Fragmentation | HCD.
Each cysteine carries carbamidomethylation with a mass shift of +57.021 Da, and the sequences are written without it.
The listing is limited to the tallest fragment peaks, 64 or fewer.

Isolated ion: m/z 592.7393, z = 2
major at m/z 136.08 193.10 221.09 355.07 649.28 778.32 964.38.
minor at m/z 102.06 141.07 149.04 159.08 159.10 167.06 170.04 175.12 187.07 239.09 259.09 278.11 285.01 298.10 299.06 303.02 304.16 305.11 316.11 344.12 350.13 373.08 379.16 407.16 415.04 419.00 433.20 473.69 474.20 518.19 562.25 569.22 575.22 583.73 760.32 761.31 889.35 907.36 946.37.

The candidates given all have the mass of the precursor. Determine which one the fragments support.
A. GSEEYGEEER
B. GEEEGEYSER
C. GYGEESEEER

C

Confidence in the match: 99%
Interpreted peaks:
  102.06 imm(E)
  136.08 imm(Y)
  159.08 int. GE-CO
  175.12 y1
  187.07 int. GE
  193.10 a2
  221.09 b2
  259.09 int. EE
  278.11 b3
  298.10 int. GEE-H2O
  304.16 y2
  316.11 int. GEE
  350.13 int. YGE
  379.16 a4
  407.16 b4
  433.20 y3
  473.69 y8-H2O(2+)
  518.19 b5-H2O
  562.25 y4
  583.73 parent-H2O(2+)
  649.28 y5
  760.32 y6-H2O
  778.32 y6
  889.35 y7-H2O
  907.36 y7
  946.37 y8-H2O
  964.38 y8